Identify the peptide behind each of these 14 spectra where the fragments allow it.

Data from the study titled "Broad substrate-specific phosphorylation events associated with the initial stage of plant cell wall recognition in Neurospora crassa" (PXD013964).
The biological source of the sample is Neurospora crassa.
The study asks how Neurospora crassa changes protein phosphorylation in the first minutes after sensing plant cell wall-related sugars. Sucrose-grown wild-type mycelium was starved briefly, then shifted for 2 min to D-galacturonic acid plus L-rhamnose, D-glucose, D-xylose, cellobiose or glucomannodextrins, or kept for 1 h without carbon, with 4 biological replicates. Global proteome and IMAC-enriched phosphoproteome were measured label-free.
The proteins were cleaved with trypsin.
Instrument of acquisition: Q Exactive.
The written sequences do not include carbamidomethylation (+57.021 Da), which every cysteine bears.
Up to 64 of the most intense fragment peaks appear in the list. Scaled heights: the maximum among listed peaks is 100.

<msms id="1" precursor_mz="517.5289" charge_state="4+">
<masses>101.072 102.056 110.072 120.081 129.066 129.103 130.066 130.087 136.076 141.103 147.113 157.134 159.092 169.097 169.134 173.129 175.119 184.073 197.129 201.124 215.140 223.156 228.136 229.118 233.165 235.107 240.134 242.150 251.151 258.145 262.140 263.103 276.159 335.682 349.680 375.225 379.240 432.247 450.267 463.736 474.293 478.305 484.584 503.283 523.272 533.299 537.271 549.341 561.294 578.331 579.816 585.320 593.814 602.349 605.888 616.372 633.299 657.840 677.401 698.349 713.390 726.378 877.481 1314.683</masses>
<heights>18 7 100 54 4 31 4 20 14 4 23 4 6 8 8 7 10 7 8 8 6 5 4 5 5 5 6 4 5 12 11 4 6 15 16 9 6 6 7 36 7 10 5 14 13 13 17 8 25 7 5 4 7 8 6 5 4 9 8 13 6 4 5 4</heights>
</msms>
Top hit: RAWFHIDFLQHLAGVEK, 99%
Monoisotopic mass: 2066.0850 Da | Mass error: +0.7 ppm | Taxon: Neurospora crassa
Assigned peaks: 101.072 immonium Q | 102.056 immonium E | 110.072 immonium H | 120.081 immonium F | 129.066 AG internal | 129.103 y1-H2O | 130.066 y2-NH3^2+ | 130.087 y1-NH3 | 147.113 y1 | 159.092 immonium W | 201.124 ID-CO internal | 223.156 HI-CO internal | 228.136 AGV internal | 229.118 ID internal | 235.107 DF-CO internal | 242.150 LQ internal | 251.151 HI internal | 258.145 y2-H2O | 263.103 DF internal | 276.159 y2 | 349.680 b5^2+ | 375.225 y3 | 432.247 y4 | 463.736 b7^2+ | 484.584 b11^3+ | 503.283 y5 | 533.299 a4 | 537.271 b8^2+ | 561.294 b4 | 593.814 b9^2+ | 616.372 y6 | 657.840 b10^2+ | 698.349 b5 | 726.378 b11^2+ | 1314.683 b10

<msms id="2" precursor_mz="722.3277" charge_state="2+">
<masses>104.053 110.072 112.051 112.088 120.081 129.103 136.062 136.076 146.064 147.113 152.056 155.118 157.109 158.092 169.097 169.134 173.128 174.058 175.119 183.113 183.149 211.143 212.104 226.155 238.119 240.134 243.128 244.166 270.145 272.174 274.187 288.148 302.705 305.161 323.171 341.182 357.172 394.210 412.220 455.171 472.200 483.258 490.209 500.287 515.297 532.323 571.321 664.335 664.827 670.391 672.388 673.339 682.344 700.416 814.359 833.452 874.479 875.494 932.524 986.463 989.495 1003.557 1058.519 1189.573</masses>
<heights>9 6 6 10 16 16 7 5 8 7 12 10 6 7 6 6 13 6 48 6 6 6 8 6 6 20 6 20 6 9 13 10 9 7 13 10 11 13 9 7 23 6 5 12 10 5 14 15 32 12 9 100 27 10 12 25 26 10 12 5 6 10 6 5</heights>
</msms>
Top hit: RMS[Phospho]DSSPAPLFR, 98%
Monoisotopic mass: 1442.6378 Da | Mass error: +2.1 ppm | Taxon: Neurospora crassa
Assigned peaks: 104.053 immonium M | 112.088 immonium R-NH3 | 120.081 immonium F | 157.109 y1-H2O | 158.092 y1-NH3 | 175.119 y1 | 288.148 b2 | 305.161 y2-NH3 | 357.172 b3-H3PO4 | 472.200 b4-H3PO4 | 515.297 y4-NH3 | 532.323 y4 | 673.339 precursor-H3PO4^2+ | 700.416 y6 | 814.359 b8-H3PO4 | 874.479 y8 | 989.495 y9 | 1058.519 y10-H3PO4 | 1189.573 y11-H3PO4

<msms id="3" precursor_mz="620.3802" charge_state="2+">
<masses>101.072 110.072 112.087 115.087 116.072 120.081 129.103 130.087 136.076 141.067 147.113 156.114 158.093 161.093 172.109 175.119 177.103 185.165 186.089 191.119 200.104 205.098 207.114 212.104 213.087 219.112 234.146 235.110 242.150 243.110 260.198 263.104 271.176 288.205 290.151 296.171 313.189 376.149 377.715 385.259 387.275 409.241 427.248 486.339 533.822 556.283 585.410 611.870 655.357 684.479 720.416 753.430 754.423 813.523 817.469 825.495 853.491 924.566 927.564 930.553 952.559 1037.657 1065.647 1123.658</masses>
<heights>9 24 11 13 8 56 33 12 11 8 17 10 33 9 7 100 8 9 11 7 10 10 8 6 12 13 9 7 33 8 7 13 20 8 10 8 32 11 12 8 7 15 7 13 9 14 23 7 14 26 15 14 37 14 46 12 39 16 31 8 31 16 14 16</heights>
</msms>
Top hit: VGRNEVVVVLR, 99%
Monoisotopic mass: 1238.7459 Da | Mass error: -0.0 ppm | Taxon: Neurospora crassa
Assigned peaks: 112.087 immonium R-NH3 | 129.103 a2 | 158.093 y1-NH3 | 175.119 y1 | 271.176 y2-NH3 | 288.205 y2 | 296.171 b3-NH3 | 377.715 b7^2+ | 387.275 y3 | 427.248 b4 | 486.339 y4 | 533.822 y9-NH3^2+ | 556.283 b5 | 585.410 y5 | 611.870 precursor-NH3^2+ | 655.357 b6 | 684.479 y6 | 754.423 b7 | 813.523 y7 | 825.495 a8 | 853.491 b8 | 924.566 a9 | 927.564 y8 | 952.559 b9 | 1065.647 b10 | 1123.658 y10-NH3

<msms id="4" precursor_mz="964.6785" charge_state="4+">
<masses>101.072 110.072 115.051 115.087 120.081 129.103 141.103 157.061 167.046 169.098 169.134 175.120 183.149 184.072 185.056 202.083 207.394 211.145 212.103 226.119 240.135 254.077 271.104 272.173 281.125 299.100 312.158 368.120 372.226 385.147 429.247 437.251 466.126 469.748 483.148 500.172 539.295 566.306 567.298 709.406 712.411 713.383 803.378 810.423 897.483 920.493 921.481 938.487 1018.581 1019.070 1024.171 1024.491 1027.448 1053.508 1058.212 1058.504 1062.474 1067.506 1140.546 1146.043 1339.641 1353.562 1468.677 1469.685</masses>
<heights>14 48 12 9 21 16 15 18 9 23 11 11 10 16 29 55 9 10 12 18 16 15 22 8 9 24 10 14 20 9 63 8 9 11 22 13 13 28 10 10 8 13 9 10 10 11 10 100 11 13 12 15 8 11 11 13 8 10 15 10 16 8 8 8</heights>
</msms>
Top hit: SNS[Phospho]NDSTGIARPVDAPAASNASSHEAQSDPQFHGPQK, 45%; else SNSNDS[Phospho]TGIARPVDAPAASNASSHEAQSDPQFHGPQK, 15%; else SNSNDST[Phospho]GIARPVDAPAASNASSHEAQSDPQFHGPQK, 10%; else SNSNDSTGIARPVDAPAAS[Phospho]NASSHEAQSDPQFHGPQK, 5%; else another sequence or form, 25%
The site of the modification is ambiguous.
Assigned peaks (first sequence): 101.072 immonium Q | 110.072 immonium H | 120.081 immonium F | 129.103 y1-H2O | 141.103 AP-CO internal | 169.098 AP internal | 184.072 b2-H2O | 185.056 b2-NH3 | 202.083 b2 | 226.119 PQ internal | 240.135 APA internal | 271.104 b3-H3PO4 | 312.158 PVD internal | 372.226 y3 | 385.147 b4-H3PO4 | 429.247 y4 | 469.748 y8^2+ | 500.172 b5-H3PO4 | 566.306 y5 | 713.383 y6 | 803.378 y14^2+ | 938.487 y8 | 1024.171 y30^3+ | 1053.508 y9 | 1140.546 y10 | 1339.641 y12 | 1468.677 y13 | 1469.685 y13 M+1

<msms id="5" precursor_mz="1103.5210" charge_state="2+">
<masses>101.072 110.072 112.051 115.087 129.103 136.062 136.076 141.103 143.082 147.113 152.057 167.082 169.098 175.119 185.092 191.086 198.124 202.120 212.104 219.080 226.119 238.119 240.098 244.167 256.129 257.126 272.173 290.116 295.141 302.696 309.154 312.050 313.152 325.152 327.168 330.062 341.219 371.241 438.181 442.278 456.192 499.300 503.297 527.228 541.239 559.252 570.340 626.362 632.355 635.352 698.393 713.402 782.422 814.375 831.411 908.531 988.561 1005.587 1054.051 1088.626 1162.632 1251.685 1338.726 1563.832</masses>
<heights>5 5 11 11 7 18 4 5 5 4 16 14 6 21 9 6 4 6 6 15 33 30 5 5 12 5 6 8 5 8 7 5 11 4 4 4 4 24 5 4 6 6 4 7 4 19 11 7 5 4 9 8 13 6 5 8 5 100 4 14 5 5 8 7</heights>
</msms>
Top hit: SMAPSAPQSYT[Phospho]PPIQAQPVR, 95%
Monoisotopic mass: 2205.0290 Da | Mass error: -0.7 ppm | Taxon: Neurospora crassa
Assigned peaks: 101.072 immonium Q | 136.076 immonium Y | 141.103 AP-CO internal | 167.082 PS-H2O internal | 169.098 AP internal | 175.119 y1 | 185.092 PS internal | 191.086 a2 | 198.124 PQ-CO internal | 219.080 b2 | 226.119 PQ internal | 238.119 APS-H2O internal | 256.129 APS internal | 290.116 b3 | 295.141 PQS-H2O internal | 313.152 PQS internal | 327.168 APSA internal | 371.241 y3 | 456.192 b5-H2O | 499.300 y4 | 527.228 b6-H2O | 570.340 y5 | 635.352 PPIQAQ internal | 698.393 y6 | 782.422 y14-H3PO4^2+ | 831.411 y14^2+ | 908.531 y8 | 988.561 y9-NH3 | 1005.587 y9 | 1088.626 y10-H3PO4 | 1251.685 y11-H3PO4 | 1338.726 y12-H3PO4 | 1563.832 y14-H3PO4

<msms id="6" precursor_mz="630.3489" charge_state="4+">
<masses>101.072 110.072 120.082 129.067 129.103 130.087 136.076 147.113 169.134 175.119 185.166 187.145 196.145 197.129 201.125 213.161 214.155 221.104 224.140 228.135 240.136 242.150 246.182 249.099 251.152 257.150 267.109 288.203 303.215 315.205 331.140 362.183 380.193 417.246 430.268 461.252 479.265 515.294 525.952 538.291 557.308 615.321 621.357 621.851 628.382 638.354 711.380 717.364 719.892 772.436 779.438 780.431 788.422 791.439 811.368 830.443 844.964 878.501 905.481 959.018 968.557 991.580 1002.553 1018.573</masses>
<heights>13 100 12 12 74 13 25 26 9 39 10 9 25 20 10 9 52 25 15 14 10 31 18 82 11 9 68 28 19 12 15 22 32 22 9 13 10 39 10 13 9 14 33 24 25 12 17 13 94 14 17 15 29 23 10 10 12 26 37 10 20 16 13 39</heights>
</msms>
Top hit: KQM[Oxidation]VVDILHPNRPNISKDELR, 90%
Monoisotopic mass: 2517.3486 Da | Mass error: +7.1 ppm | Taxon: Neurospora crassa
Assigned peaks: 101.072 immonium Q | 110.072 immonium H | 175.119 y1 | 240.136 b2-NH3 | 288.203 y2 | 417.246 y3 | 479.265 DILH internal | 525.952 y13^3+ | 711.380 y12-NH3^2+ | 717.364 b6 | 719.892 y12^2+ | 788.422 y13^2+ | 830.443 b7 | 844.964 y14^2+ | 959.018 y16^2+

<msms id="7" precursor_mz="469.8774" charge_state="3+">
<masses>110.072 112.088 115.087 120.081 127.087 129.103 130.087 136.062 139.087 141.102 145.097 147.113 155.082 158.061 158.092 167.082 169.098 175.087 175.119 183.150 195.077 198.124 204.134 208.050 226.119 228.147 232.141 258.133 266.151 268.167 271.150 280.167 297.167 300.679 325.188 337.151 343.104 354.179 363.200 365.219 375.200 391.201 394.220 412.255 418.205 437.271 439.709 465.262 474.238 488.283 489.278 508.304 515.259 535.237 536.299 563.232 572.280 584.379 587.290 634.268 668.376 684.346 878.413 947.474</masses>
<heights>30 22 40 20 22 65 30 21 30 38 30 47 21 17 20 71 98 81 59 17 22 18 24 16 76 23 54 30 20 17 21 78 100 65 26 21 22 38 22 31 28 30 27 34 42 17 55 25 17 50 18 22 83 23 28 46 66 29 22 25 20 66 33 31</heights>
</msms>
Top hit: GPS[Phospho]PPRPST[Phospho]PVR, 40%; else GPSPPRPS[Phospho]T[Phospho]PVR, 25%; else GPS[Phospho]PPRPS[Phospho]TPVR, 20%
The site of the modification is ambiguous.
Taxon: Neurospora crassa
Assigned peaks (first sequence): 112.088 immonium R-NH3 | 127.087 a2 | 155.082 b2 | 158.092 y1-NH3 | 175.119 y1 | 418.205 b5-H3PO4 | 535.237 y4-NH3

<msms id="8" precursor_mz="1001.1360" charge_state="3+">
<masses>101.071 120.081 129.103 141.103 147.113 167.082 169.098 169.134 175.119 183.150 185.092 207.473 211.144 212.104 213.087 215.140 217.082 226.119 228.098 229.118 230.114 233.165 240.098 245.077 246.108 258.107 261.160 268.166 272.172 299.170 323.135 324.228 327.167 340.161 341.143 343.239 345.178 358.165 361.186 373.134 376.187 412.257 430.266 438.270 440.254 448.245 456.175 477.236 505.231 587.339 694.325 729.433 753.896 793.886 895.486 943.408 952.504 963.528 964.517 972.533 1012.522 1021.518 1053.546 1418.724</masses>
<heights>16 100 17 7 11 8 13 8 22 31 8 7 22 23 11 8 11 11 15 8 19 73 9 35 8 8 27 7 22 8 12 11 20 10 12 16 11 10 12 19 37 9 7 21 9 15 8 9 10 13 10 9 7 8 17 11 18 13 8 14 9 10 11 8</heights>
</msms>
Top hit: TGSVLPPPS[Phospho]PSASNLPS[Phospho]AGATGPPNPFAPR, 50%; else TGSVLPPPSPSAS[Phospho]NLPS[Phospho]AGATGPPNPFAPR, 15%; else TGSVLPPPSPS[Phospho]ASNLPS[Phospho]AGATGPPNPFAPR, 15%; else TGSVLPPPS[Phospho]PSAS[Phospho]NLPSAGATGPPNPFAPR, 5%; else another sequence or form, 15%
The site of the modification is ambiguous.
Assigned peaks (first sequence): 120.081 immonium F | 175.119 y1 | 212.104 GAT-H2O internal | 228.098 b3-H2O | 230.114 GAT internal | 246.108 b3 | 272.172 y2 | 327.167 b4-H2O | 345.178 b4 | 440.254 b5-H2O | 448.245 y8^2+ | 587.339 y5 | 895.486 y8 | 952.504 y9 | 1053.546 y10 | 1418.724 y15-H3PO4

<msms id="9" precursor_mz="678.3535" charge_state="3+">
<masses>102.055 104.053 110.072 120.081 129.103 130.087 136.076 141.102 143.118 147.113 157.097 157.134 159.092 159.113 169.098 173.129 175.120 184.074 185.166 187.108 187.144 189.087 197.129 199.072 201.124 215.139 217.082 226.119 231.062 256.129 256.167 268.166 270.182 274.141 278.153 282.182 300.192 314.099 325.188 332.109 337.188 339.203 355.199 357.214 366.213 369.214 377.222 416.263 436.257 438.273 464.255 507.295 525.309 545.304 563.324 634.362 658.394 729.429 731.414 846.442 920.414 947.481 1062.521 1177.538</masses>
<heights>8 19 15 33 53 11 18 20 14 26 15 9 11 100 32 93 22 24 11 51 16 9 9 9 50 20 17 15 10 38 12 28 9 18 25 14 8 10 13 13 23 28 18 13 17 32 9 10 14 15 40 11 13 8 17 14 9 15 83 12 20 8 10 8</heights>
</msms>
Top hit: SVSIVGVLTDDTDPAVSVMK, 99%
Monoisotopic mass: 2032.0398 Da | Mass error: -0.6 ppm | Taxon: Neurospora crassa
Assigned peaks: 104.053 immonium M | 129.103 y1-H2O | 130.087 y1-NH3 | 147.113 y1 | 157.097 VG internal | 159.113 a2 | 169.098 b2-H2O | 173.129 SI-CO internal | 187.108 b2 | 187.144 LT-CO internal | 189.087 TD-CO internal | 197.129 LT-H2O internal | 199.072 TD-H2O internal | 201.124 SI internal | 215.139 LT internal | 217.082 TD internal | 231.062 DD internal | 256.129 b3-H2O | 256.167 VGV internal | 268.166 PAV internal | 270.182 IVG internal | 274.141 b3 | 278.153 y2 | 282.182 VSI-H2O internal | 300.192 VSI internal | 314.099 TDD-H2O internal | 332.109 TDD internal | 355.199 PAVS internal | 357.214 SIVG internal | 366.213 y7^2+ | 369.214 b4-H2O | 377.222 y3 | 464.255 y4 | 525.309 b6-H2O | 563.324 y5 | 634.362 y6 | 731.414 y7 | 846.442 y8 | 947.481 y9 | 1062.521 y10 | 1177.538 y11

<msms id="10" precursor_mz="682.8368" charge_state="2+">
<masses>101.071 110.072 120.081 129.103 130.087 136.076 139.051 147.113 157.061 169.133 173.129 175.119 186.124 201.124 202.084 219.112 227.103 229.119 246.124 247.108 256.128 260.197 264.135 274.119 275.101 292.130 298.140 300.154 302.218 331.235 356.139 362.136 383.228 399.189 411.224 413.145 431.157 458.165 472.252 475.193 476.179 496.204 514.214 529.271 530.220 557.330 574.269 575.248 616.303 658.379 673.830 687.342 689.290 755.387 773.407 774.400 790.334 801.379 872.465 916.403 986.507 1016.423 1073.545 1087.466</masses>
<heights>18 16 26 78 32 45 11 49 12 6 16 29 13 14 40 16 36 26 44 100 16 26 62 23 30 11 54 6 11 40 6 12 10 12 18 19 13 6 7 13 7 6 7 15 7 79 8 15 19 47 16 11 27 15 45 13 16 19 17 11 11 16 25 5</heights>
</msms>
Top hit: QYSNVDTPEALK, 99%
Monoisotopic mass: 1363.6620 Da | Mass error: -2.1 ppm | Taxon: Neurospora crassa
Assigned peaks: 101.071 a1 | 129.103 y1-H2O | 130.087 y1-NH3 | 136.076 immonium Y | 147.113 y1 | 202.084 SN internal | 227.103 PE internal | 260.197 y2 | 264.135 a2 | 274.119 b2-H2O | 275.101 b2-NH3 | 292.130 b2 | 298.140 PEA internal | 331.235 y3 | 362.136 b3-NH3 | 399.189 TPEA internal | 411.224 PEAL internal | 475.193 b4-H2O | 476.179 b4-NH3 | 557.330 y5 | 574.269 b5-H2O | 575.248 b5-NH3 | 658.379 y6 | 673.830 precursor-H2O^2+ | 689.290 b6-H2O | 755.387 y7-H2O | 773.407 y7 | 790.334 b7-H2O | 872.465 y8 | 986.507 y9 | 1016.423 b9-H2O | 1073.545 y10 | 1087.466 b10-H2O

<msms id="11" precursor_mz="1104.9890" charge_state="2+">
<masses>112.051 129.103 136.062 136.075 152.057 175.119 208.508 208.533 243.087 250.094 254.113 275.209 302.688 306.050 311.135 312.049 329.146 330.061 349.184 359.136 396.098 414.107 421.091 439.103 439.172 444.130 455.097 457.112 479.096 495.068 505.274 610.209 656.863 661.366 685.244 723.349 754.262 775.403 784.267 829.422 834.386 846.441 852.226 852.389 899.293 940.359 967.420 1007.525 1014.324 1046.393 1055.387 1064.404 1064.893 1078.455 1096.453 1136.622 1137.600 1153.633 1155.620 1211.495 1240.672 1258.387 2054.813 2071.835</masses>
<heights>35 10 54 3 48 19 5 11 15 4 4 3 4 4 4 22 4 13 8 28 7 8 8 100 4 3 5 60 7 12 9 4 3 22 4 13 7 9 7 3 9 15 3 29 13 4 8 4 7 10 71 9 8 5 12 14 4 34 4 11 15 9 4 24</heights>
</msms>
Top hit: DGSDS[Phospho]PSGSVSPPIANGTNNKK, 35%; else DGSDSPSGS[Phospho]VSPPIANGTNNKK, 25%; else DGS[Phospho]DSPSGSVSPPIANGTNNKK, 15%; else DGSDSPS[Phospho]GSVSPPIANGTNNKK, 15%
The site of the modification is ambiguous.
Taxon: Neurospora crassa
Assigned peaks (first sequence): 129.103 y1-H2O | 275.209 y2 | 444.130 b5-H3PO4 | 661.366 y6 | 685.244 b8-H3PO4 | 775.403 y7 | 829.422 y8-NH3 | 846.441 y8 | 1136.622 y11-NH3 | 1153.633 y11 | 1240.672 y12

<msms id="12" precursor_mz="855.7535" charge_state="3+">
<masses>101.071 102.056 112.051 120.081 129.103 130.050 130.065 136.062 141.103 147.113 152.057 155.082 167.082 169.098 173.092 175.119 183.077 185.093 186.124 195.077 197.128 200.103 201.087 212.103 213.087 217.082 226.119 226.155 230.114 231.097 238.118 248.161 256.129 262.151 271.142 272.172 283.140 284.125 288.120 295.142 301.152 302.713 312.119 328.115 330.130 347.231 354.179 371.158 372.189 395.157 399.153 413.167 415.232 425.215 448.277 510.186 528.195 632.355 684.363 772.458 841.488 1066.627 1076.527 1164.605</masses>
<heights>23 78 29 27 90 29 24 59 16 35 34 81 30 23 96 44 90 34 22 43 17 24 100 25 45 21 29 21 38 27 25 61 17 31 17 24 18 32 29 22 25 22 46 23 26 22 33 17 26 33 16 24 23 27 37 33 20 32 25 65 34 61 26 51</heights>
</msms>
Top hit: EAETDATAGAAATQIPKS[Phospho]PNITVTK, 90%
Monoisotopic mass: 2564.2371 Da | Mass error: +0.6 ppm | Taxon: Neurospora crassa
Assigned peaks: 101.071 immonium Q | 102.056 a1 | 129.103 y1-H2O | 147.113 y1 | 173.092 a2 | 183.077 b2-H2O | 200.103 AGA internal | 201.087 b2 | 212.103 TAG-H2O internal | 230.114 TAG internal | 248.161 y2 | 271.142 AGAA internal | 283.140 ATQ-H2O internal | 288.120 TDA internal | 301.152 ATQ internal | 312.119 b3-H2O | 330.130 b3 | 347.231 y3 | 372.189 AATQ internal | 413.167 b4-H2O | 448.277 y4 | 528.195 b5-H2O | 772.458 y7 | 1066.627 y10-H3PO4 | 1164.605 y10

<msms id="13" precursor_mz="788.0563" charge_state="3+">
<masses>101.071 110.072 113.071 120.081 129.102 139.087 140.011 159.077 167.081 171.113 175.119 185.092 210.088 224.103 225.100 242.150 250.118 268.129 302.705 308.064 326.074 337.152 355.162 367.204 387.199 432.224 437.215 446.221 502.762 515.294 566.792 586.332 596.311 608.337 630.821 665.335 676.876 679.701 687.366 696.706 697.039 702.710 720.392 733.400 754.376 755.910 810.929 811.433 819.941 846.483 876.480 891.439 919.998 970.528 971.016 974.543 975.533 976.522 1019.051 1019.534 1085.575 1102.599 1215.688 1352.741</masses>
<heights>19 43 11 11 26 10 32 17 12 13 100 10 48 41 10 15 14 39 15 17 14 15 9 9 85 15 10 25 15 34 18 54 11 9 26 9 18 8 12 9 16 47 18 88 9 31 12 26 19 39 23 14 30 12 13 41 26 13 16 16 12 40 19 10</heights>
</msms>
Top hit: ASS[Phospho]PTSLQASHLQQLFAKPDR, 98%
Monoisotopic mass: 2361.1478 Da | Mass error: -0.3 ppm | Taxon: Neurospora crassa
Assigned peaks: 101.071 immonium Q | 110.072 immonium H | 120.081 immonium F | 159.077 b2 | 175.119 y1 | 225.100 SH internal | 242.150 LQ internal | 308.064 b3-H2O | 326.074 b3 | 367.204 y6^2+ | 387.199 y3 | 515.294 y4 | 586.332 y5 | 676.876 y11^2+ | 679.701 y18^3+ | 720.392 y12^2+ | 733.400 y6 | 754.376 b8-H3PO4 | 755.910 y13^2+ | 810.929 y14-H2O^2+ | 811.433 y14-NH3^2+ | 819.941 y14^2+ | 846.483 y7 | 876.480 y15^2+ | 919.998 y16^2+ | 970.528 y17^2+ | 974.543 y8 | 1019.051 y18^2+ | 1085.575 y9-NH3 | 1102.599 y9 | 1215.688 y10 | 1352.741 y11

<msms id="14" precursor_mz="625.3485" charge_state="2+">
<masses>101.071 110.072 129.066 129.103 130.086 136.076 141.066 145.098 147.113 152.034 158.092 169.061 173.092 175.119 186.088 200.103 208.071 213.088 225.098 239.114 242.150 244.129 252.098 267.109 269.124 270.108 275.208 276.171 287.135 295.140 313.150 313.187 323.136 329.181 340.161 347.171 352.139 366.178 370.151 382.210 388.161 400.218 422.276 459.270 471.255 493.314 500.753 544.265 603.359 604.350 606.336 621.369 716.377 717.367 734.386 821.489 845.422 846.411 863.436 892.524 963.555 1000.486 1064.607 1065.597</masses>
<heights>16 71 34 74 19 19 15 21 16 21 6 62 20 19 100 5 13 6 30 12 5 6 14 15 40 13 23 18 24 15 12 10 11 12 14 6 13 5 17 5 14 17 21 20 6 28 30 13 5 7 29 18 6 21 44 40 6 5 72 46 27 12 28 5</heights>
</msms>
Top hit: GQTAASLQAFKK, 99%
Monoisotopic mass: 1248.6826 Da | Mass error: -0.2 ppm | Taxon: Neurospora crassa
Assigned peaks: 101.071 immonium Q | 129.103 y1-H2O | 130.086 y1-NH3 | 147.113 y1 | 158.092 a2 | 169.061 b2-NH3 | 186.088 b2 | 244.129 TAA internal | 269.124 b3-H2O | 270.108 b3-NH3 | 275.208 y2 | 287.135 b3 | 313.187 LQA internal | 329.181 SLQ internal | 340.161 b4-H2O | 347.171 QAF internal | 400.218 ASLQ internal | 422.276 y3 | 493.314 y4 | 604.350 y5-NH3 | 621.369 y5 | 821.489 y7 | 892.524 y8 | 963.555 y9 | 1064.607 y10